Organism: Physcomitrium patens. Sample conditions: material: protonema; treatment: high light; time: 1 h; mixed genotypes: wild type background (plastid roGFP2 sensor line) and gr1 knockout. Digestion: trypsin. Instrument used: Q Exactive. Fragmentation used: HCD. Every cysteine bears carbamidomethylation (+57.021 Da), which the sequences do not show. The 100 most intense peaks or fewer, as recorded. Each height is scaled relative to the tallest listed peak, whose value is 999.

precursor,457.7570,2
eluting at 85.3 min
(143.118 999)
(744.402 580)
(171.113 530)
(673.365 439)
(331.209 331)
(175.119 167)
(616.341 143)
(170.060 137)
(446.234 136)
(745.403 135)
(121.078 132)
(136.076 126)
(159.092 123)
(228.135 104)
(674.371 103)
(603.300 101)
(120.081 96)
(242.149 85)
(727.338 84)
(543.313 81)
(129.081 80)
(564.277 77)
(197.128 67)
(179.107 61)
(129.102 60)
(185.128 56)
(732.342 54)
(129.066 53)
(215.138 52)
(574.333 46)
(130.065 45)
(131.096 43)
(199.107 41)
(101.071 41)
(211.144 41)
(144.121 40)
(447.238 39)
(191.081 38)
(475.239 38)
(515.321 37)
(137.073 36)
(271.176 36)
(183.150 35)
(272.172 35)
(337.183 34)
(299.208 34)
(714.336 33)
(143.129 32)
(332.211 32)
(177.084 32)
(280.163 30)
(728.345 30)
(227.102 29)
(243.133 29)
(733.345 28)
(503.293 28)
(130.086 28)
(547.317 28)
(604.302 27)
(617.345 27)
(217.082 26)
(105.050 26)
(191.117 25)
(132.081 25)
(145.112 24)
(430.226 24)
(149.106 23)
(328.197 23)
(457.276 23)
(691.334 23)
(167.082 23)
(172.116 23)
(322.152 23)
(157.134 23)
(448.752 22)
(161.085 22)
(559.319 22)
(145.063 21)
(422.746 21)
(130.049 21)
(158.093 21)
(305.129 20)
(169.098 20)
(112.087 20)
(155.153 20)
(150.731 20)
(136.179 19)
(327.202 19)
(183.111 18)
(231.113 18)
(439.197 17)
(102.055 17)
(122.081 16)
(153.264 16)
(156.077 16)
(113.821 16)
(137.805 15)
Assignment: GLAGGLDGVR (firm)
Modified residues: none
Molecular formula: C38H67N13O13
Error: +1.4 ppm
Intensity explained: 60%
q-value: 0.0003
Observed mass: 913.499 Da
Residues whose order the peaks leave open: G1-L2, G8-V9
Assignments:
101.071 → internal AG-CO
112.087 → immonium R-NH3
129.066 → internal AG
143.118 → a(2)
144.121 → a(2)+i
157.134 → internal LA-CO
158.093 → y(1)-NH3
171.113 → b(2)
172.116 → b(2)+i
175.119 → y(1)
185.128 → internal LA
228.135 → internal GGL
242.149 → b(3)
280.163 → y(5)(2+)
331.209 → y(3)
332.211 → y(3)+i
337.183 → y(7)(2+)
446.234 → y(4)
447.238 → y(4)+i
448.752 → precursor-H2O(2+)
559.319 → y(5)
616.341 → y(6)
617.345 → y(6)+i
673.365 → y(7)
674.371 → y(7)+i
744.402 → y(8)
745.403 → y(8)+i
Likely co-fragmented peptide: KVSDLPEGANWR, charge 3, m/z 457.90; its peaks: b(4) 430.226, y(3) 475.239, b(5) 543.313, y(5) 603.300, y(6) 732.342